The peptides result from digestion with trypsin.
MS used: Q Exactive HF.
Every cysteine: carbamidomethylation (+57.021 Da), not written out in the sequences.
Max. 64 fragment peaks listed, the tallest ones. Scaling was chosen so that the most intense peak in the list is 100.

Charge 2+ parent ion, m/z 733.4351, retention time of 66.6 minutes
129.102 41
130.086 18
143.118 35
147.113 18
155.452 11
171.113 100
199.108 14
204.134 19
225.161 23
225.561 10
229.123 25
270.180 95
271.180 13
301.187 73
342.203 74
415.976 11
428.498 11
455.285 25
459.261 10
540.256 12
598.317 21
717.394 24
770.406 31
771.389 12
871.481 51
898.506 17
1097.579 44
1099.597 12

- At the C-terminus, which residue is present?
  Lysine, K.

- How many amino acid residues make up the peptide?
  14 amino acid residues.

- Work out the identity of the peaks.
  y1 (147.11) | y2 (204.13) | y3 (301.19) | y5 (459.26) | y8 (770.41) | y9 (898.51) | b2 (229.12) | b3 (342.20) | b4 (455.29) | y1-H2O (129.10) | y1-NH3 (130.09)

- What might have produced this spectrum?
  IDLLLKPDVSAPGK
Estimated confidence: 0.99